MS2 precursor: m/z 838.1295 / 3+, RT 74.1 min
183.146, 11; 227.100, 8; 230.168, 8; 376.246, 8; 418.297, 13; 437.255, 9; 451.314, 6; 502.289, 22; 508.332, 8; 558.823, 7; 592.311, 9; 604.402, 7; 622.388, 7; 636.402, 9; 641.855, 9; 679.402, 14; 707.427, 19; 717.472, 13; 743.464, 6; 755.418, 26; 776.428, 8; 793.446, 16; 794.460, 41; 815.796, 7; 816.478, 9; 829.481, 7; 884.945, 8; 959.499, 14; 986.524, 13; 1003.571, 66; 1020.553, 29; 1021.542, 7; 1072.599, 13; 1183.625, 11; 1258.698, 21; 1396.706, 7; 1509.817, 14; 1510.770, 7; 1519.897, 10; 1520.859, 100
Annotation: {"y1+ +K(+304.21)": 451.314, "y2+ +G": 508.332, "y3+ +N": 622.388, "y4+ +G": 679.402, "y5+ +N": 793.446, "y7+ +PI": 1003.571, "y7++": 502.289, "y8++ +L": 558.823, "b1+ +(+304.21)-A": 376.246, "b3+ +FL": 636.402, "b4+ +A": 707.427, "b5+ +S": 794.460, "b7+ +PE": 1020.553, "b8+ +Y": 1183.625, "b10+ +VN": 1396.706, "b11+ +L": 1509.817, "y5-NH3+": 776.428, "y16-H2O++": 986.524, "internal-PE": 227.100}
Likeliest peptide: (+304.21)-AFLASPEYVNLPINGNGK(+304.21)
Conf.: 0.99
Lower-ranked matches: none
Formula: C103[13C]14H184N24[15N]4O32 | Precursor mass error: -12.6 ppm | Matched intensity: 50% | Cleavages seen: 13 of 17 | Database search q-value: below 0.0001 | Taxon: Homo sapiens | Precursor neutral mass: 2511.367 Da | Order taken from the database: F2-L3, P6-E7, V9-N10, P12-I13

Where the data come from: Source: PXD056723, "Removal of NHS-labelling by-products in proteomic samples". The study's record names Homo sapiens and Bos taurus. The study develops a post-labelling treatment to reverse over-labelling of serine, threonine and tyrosine residues by NHS-ester isobaric (TMT) reagents, aiming to improve identification and quantitation. A BSA/casein digest was treated with methanol, ammonium hydroxide, hydroxylamine or methylamine, and TMTpro-labelled Expi293 human cell peptides were quenched with Tris, hydroxylamine or methylamine, then pooled and phospho-enriched to test compatibility with phosphopeptides. Sample conditions: strain: Expi293; material: cell line tryptic peptides; treatment: Tris quench. The protein sample was treated with trypsin for digestion. MS instrument: Orbitrap Ascend | fragmentation: HCD.